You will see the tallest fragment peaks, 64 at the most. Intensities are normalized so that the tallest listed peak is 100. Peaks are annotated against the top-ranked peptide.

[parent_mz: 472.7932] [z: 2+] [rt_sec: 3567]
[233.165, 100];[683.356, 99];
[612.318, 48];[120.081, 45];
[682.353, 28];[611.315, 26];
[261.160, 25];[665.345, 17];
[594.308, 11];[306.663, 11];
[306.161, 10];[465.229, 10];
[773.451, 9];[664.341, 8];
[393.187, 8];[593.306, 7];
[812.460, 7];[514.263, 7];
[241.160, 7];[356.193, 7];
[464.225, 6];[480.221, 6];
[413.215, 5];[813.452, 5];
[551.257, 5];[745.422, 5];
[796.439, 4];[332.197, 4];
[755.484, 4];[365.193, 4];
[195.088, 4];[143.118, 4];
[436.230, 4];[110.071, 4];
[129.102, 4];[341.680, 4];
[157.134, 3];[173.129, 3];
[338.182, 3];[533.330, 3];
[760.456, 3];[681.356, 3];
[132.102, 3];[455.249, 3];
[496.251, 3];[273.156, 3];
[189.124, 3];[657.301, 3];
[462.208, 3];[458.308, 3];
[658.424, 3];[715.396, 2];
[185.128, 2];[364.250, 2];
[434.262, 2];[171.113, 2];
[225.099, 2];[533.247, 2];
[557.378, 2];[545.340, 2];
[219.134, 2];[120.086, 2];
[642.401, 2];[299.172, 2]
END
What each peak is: y1+ = 132.102 | y2+ = 219.134 | y4+ = 434.262 | y5+ = 533.330 | y7+ = 760.456 | b2+ = 185.128 | b3+ = 299.172 | a2+ = 157.134
Putative peptide: IANIVKSSL 90%
Formula: C42H77N11O13
Error: +1.7 ppm
Explained intensity: 3%
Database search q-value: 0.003
Protein match: T-complex protein 1 subunit alpha (TCP1, P17987)
Residues: 28-36
Species: Homo sapiens
Looks chimeric with: VADTVARVL (2+), giving b2+ = 171.113 | y4+ = 458.308 | y5+ = 557.378 | y6+ = 658.424 | y7+ = 773.451 | b8+ = 812.460

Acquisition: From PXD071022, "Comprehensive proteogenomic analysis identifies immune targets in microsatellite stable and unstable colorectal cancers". Taxonomy: Homo sapiens. Sample conditions: material: primary tumor tissue (colon); clinical group: colorectal adenocarcinoma; extract: HLA class I peptides (W6/32 immunoprecipitation). Peptides analyzed as is, no protease digest. Measurements were performed with Orbitrap Ascend as the instrument.